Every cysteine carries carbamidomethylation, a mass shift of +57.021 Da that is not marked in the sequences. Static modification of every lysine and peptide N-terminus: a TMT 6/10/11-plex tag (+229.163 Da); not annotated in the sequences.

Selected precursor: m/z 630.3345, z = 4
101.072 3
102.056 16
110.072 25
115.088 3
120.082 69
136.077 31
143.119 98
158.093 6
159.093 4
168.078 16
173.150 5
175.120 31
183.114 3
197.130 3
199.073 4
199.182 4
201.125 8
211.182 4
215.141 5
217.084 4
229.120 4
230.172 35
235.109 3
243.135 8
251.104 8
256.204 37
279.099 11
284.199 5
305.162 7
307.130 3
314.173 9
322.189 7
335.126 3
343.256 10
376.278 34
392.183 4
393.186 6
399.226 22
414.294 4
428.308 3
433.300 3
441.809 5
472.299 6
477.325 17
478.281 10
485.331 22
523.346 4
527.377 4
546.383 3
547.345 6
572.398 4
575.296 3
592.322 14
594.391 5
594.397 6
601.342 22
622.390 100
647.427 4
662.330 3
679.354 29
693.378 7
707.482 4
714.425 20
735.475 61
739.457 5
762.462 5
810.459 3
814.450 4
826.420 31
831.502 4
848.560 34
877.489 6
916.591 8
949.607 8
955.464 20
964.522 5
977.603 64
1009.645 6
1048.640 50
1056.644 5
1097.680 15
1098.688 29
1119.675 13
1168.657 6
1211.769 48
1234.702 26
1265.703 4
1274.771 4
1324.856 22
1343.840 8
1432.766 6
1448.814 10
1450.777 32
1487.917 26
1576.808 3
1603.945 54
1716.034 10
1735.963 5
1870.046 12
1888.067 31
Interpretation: IAAHLLEAADTDIEFSNGVFR
Conf.: 0.99
Intensity explained: 51%
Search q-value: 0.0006
Species: Cupriavidus necator
Measured neutral mass: 2517.309 Da
Annotated peaks:
102.056 → E immonium
110.072 → H immonium
120.082 → F immonium
158.093 → y1-NH3
175.120 → y1
199.073 → internal DT-H2O
201.125 → internal DI-CO
215.141 → internal LE-CO
217.084 → internal DT
229.120 → internal DI
230.172 → tag ion
235.109 → internal FS
243.135 → internal LE
305.162 → y2-NH3
314.173 → internal LEA
322.189 → y2
343.256 → b1
414.294 → b2
478.281 → y4
485.331 → b3
575.296 → y5-NH3
592.322 → y5
594.397 → a4
622.390 → b4
662.330 → y6-NH3
679.354 → y6
707.482 → a5
735.475 → b5
826.420 → y7
848.560 → b6
949.607 → a7
955.464 → y8
977.603 → b7
1048.640 → b8
1119.675 → b9
1234.702 → b10
1432.766 → b12-H2O
1450.777 → b12

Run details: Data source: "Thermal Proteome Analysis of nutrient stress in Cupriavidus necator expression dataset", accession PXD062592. Sampled organism(s): Cupriavidus necator H16. Experimental condition: strain: H16; material: cells. Protease: trypsin. MS instrument: Q Exactive. Fragments with a clear isotope pattern were recalculated as singly charged ions.